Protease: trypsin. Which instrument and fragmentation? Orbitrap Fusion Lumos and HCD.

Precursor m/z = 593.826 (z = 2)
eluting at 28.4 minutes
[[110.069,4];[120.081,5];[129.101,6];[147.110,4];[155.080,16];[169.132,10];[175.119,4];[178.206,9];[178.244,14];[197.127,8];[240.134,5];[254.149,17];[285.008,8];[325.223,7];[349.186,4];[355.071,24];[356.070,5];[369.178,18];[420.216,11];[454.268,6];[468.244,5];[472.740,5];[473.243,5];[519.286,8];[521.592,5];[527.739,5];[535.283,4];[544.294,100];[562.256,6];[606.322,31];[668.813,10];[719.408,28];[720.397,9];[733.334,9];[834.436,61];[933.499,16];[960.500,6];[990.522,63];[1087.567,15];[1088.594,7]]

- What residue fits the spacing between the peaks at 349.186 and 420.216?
  Here the gap is 71.030, a match for alanine (A) with its residue mass of 71.037.

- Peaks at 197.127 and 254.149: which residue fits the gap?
  The difference is 57.022, which corresponds to glycine (G), residue mass 57.021.

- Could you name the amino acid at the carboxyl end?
  Arginine, written R.

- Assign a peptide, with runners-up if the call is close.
  1) VPGVDLSVASSR	99%

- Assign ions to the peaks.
  175.12 is y(1) | 349.19 is y(3) | 420.22 is y(4) | 519.29 is y(5) | 606.32 is y(6) | 719.41 is y(7) | 834.44 is y(8) | 933.50 is y(9) | 990.52 is y(10) | 1087.57 is y(11) | 544.29 is y(11) 2+ | 197.13 is b(2) | 254.15 is b(3) | 468.24 is b(5) | 535.28 is y(11)-H2O 2+ | 169.13 is a(2) | 155.08 is int(PG) | 369.18 is int(PGVD)